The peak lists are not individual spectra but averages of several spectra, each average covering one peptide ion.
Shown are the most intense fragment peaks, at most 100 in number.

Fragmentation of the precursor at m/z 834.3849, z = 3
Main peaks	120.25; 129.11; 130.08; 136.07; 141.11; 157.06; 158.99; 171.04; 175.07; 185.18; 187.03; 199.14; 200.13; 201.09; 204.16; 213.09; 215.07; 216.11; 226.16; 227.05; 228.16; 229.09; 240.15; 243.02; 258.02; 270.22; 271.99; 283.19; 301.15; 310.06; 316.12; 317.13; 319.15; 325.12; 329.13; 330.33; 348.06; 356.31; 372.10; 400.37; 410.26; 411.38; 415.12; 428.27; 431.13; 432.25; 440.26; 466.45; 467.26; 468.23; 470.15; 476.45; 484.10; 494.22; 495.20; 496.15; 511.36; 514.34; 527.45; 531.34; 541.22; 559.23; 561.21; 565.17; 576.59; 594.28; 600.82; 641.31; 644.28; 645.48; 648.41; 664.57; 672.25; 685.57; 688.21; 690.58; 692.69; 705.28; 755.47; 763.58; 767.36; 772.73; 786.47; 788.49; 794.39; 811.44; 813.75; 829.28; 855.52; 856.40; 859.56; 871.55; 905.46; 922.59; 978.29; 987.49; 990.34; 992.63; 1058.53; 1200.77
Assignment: C[Carbamidomethyl]FGFVNFENADAAAQAVQELN[Deamidated]GK
Match confidence: 90%
Other possibilities: nothing close
Elemental formula: C109H161N29O37S
Stretches of unproven order: C1-D11, V17-Q18, G22-K23
Peaks accounted for:
imm. F: 120.25
y1-H2O: 129.11
y2: 204.16
y3-H2O: 301.15
y3: 319.15
y4: 432.25
y5: 561.21
y11^2: 565.17
y12^2: 600.82
y7: 788.49
y8: 859.56
y9: 987.49
y10: 1058.53
y12: 1200.77

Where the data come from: Sample organism: Zea mays. Fragmentation mode: HCD. Fragments were measured at unit resolution, so match them within 0.5 m/z.